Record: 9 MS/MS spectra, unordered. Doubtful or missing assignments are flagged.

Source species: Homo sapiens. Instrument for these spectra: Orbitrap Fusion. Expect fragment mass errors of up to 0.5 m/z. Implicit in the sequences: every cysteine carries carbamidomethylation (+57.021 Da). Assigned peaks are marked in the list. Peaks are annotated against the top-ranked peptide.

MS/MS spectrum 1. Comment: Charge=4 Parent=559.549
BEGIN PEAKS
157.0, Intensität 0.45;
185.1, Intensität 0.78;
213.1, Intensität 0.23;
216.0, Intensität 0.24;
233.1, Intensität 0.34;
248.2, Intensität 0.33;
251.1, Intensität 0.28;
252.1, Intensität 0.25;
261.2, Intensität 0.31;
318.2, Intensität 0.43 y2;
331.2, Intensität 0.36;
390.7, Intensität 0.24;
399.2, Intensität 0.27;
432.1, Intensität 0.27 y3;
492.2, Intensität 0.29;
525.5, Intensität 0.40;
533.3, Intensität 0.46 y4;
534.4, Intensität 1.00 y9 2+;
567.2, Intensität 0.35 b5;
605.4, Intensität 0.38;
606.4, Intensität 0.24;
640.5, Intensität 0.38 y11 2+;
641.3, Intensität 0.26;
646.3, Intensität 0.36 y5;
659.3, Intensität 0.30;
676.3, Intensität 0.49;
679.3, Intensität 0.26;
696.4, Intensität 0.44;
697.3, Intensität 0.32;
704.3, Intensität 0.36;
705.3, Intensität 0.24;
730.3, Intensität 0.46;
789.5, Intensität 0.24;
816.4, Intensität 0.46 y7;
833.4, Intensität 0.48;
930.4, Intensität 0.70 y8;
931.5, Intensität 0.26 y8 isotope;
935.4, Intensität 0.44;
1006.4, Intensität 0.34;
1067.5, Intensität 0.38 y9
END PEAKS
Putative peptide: SDK(+8)NNEFIVIHNGIITNYK(+8) [0.99]
PTMs: a heavy SILAC label on K3 and a heavy SILAC label on K19
Monoisotopic mass: 2234.1666 Da
Taxon: Homo sapiens
Observed mass: 2234.167 Da
Residues the ladder does not order: S1-N5, E6-I8, V9-I10, G13-I14, Y18-K19

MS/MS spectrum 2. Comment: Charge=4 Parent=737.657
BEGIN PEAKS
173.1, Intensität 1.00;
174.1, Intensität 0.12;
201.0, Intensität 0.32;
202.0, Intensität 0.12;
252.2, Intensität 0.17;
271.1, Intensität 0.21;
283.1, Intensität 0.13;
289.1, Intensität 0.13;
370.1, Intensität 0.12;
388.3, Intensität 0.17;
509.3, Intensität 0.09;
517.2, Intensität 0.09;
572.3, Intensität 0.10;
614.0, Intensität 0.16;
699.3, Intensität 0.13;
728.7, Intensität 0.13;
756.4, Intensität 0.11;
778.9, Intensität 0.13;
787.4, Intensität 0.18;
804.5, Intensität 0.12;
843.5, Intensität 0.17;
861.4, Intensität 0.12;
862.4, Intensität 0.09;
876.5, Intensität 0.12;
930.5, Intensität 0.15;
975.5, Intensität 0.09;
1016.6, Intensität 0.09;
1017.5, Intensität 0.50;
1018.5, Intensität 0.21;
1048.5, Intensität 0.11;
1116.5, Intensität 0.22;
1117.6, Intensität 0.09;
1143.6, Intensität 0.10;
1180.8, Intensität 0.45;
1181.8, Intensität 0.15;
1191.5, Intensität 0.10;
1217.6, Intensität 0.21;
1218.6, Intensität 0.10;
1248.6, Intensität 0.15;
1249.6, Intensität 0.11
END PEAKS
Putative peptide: none found
Observed mass: 2946.599 Da

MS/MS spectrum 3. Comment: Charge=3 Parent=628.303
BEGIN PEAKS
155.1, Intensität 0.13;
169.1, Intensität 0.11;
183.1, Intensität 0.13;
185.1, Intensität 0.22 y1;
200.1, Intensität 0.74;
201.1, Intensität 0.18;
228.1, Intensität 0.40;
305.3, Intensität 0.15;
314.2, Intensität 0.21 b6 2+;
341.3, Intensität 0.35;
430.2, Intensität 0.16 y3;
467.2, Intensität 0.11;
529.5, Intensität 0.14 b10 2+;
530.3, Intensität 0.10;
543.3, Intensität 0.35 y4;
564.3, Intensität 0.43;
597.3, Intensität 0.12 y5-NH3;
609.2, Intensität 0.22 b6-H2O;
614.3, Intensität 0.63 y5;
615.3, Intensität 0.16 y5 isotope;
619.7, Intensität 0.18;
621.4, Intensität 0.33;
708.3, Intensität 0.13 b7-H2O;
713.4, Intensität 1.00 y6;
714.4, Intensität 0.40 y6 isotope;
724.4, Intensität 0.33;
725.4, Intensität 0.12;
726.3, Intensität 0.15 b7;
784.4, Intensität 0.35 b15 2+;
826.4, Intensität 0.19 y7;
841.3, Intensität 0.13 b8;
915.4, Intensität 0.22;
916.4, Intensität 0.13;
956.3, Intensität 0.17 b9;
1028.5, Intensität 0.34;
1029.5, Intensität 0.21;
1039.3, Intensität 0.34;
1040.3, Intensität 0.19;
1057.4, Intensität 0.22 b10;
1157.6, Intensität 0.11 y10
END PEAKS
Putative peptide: HSNSNSVDDTIVALNMR(+10) [0.99]
PTMs: a heavy SILAC label on R17
Monoisotopic mass: 1881.8878 Da
Taxon: Homo sapiens
Observed mass: 1881.887 Da
Residues the ladder does not order: H1-S6

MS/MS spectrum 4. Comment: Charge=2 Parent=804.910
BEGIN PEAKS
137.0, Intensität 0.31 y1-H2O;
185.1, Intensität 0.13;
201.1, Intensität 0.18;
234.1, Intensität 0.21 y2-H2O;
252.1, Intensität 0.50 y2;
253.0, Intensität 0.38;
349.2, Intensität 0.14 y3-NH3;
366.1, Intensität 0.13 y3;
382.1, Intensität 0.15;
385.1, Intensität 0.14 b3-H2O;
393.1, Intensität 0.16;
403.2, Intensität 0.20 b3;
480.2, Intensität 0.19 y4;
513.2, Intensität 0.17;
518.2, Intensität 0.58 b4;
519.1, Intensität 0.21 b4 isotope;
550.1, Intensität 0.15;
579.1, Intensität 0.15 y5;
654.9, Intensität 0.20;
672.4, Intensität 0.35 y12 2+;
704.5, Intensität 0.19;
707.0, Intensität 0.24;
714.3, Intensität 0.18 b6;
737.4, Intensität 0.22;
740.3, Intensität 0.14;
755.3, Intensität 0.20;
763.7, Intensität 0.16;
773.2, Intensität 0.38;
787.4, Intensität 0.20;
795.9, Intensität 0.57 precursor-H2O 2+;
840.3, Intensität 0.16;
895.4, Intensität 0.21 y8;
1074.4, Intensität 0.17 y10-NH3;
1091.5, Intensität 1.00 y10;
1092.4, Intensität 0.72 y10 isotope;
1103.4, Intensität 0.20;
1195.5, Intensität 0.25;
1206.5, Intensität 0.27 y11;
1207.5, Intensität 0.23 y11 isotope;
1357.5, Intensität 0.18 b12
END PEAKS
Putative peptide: K(+8)EHDPVGQMVNNPK(+8) [0.99]
PTMs: a heavy SILAC label on K1 and a heavy SILAC label on K14
Monoisotopic mass: 1607.8061 Da
Taxon: Homo sapiens
Observed mass: 1607.805 Da
Residues the ladder does not order: K1-E2, P5-V6, G7-M9, P13-K14

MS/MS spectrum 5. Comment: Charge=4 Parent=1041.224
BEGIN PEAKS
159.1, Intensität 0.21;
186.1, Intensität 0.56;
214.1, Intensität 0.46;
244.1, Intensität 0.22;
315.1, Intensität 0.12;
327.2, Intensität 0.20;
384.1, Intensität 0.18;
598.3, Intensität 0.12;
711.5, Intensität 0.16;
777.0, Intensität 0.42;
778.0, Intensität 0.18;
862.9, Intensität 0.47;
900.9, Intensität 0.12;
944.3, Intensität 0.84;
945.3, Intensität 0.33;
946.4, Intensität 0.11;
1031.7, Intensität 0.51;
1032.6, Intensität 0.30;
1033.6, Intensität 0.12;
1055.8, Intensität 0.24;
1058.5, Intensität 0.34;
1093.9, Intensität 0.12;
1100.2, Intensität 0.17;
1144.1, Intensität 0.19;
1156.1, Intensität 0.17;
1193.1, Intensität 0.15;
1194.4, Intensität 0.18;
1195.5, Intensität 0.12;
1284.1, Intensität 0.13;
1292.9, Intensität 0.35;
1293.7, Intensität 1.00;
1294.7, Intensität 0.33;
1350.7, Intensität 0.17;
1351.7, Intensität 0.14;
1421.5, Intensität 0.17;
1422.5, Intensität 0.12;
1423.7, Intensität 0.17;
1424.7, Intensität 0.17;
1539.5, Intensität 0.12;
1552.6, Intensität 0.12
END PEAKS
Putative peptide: not identified
Observed mass: 4160.867 Da

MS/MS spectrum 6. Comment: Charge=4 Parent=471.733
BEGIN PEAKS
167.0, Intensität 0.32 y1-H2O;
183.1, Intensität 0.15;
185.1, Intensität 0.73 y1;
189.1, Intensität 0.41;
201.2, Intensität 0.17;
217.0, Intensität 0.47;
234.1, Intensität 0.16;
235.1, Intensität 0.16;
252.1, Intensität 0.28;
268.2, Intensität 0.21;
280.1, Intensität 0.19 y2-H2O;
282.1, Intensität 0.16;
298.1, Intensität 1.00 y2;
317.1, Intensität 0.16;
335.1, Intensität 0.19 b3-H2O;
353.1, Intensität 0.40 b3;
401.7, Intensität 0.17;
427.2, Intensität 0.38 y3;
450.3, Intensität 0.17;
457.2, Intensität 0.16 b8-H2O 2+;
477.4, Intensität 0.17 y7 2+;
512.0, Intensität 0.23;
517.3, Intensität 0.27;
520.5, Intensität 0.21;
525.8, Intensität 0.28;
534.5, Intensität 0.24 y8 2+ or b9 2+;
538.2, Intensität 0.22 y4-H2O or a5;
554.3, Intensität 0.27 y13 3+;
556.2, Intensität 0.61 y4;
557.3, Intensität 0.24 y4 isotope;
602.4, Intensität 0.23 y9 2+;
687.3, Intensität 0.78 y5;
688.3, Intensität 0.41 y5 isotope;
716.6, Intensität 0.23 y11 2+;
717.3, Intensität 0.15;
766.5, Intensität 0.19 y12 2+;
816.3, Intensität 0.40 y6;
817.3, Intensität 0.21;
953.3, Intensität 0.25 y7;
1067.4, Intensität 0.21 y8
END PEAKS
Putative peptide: K(+8)SEVNDK(+8)NHEMEEIR(+10) [0.99]
PTMs: a heavy SILAC label on K1, a heavy SILAC label on K7 and a heavy SILAC label on R15
Monoisotopic mass: 1882.9053 Da
Taxon: Homo sapiens
Observed mass: 1882.903 Da
Residues the ladder does not order: K1-S2, N5-D6

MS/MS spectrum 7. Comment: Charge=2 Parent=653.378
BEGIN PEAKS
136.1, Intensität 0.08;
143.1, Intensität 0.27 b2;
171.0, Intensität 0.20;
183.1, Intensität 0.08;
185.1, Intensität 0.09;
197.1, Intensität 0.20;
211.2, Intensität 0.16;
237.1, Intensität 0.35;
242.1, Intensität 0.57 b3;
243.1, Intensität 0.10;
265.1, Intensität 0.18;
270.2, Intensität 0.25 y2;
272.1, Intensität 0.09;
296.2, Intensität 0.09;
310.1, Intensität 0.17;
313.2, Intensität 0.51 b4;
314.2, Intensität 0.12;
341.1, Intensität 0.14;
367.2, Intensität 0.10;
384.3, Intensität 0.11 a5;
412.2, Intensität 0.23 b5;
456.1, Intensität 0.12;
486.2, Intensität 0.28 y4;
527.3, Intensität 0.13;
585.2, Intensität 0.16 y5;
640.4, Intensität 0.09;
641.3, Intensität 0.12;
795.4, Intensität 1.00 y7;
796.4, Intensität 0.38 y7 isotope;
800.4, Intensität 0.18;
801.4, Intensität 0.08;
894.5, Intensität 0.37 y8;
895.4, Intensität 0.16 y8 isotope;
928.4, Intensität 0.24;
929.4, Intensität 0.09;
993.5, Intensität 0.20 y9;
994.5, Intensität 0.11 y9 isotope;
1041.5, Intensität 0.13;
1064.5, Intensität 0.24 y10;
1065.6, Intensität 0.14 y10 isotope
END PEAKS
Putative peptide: AAVAVVPLVSEDK(+8) [0.99]
PTMs: a heavy SILAC label on K13
Monoisotopic mass: 1304.7431 Da
Taxon: Homo sapiens
Observed mass: 1304.741 Da
Residues the ladder does not order: P7-L8, S10-E11, D12-K13

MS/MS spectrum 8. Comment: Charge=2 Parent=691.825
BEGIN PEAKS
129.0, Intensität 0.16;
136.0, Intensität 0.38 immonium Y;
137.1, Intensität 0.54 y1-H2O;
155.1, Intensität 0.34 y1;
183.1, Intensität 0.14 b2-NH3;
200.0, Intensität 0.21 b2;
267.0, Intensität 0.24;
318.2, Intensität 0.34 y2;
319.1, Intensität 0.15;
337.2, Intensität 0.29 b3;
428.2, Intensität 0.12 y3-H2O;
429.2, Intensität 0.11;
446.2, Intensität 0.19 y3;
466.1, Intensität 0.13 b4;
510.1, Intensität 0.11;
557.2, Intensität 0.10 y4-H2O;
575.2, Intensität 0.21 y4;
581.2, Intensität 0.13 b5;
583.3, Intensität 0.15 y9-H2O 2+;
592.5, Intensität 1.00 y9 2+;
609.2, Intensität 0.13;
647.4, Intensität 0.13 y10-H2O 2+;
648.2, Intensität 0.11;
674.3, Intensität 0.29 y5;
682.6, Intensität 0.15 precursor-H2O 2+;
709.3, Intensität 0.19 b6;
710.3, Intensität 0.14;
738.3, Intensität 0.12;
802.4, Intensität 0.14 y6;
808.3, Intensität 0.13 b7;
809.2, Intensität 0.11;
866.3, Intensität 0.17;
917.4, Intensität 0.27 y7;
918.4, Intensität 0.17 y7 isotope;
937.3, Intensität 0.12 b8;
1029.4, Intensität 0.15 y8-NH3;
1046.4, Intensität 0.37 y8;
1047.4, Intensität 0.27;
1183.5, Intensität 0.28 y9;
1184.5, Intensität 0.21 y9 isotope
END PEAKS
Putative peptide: AQHEDQVEQYK(+8) [0.99]
PTMs: a heavy SILAC label on K11
Monoisotopic mass: 1381.6354 Da
Taxon: Homo sapiens
Observed mass: 1381.635 Da
Residues the ladder does not order: A1-Q2

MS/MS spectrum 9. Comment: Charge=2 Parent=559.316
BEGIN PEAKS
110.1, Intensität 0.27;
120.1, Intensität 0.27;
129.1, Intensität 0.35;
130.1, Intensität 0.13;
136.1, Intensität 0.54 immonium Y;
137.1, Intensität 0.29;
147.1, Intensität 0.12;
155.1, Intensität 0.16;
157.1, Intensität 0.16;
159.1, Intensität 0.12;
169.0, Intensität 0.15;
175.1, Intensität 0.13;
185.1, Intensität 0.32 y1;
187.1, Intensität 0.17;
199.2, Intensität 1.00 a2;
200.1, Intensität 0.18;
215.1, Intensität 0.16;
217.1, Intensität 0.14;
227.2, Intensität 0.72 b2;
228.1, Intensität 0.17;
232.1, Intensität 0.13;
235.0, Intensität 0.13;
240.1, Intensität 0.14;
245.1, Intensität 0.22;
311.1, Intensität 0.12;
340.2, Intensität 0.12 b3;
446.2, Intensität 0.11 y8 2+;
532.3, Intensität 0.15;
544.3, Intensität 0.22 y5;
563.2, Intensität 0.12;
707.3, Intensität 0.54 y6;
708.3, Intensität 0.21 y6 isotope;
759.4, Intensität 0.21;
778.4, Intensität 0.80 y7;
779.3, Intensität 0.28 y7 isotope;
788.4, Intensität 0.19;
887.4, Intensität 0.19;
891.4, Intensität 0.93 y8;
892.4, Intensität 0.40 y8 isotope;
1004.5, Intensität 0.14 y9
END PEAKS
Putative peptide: LLLAYNSSAR(+10) [0.99]
PTMs: a heavy SILAC label on R10
Monoisotopic mass: 1116.6167 Da
Taxon: Homo sapiens
Observed mass: 1116.617 Da
Residues the ladder does not order: N6-A9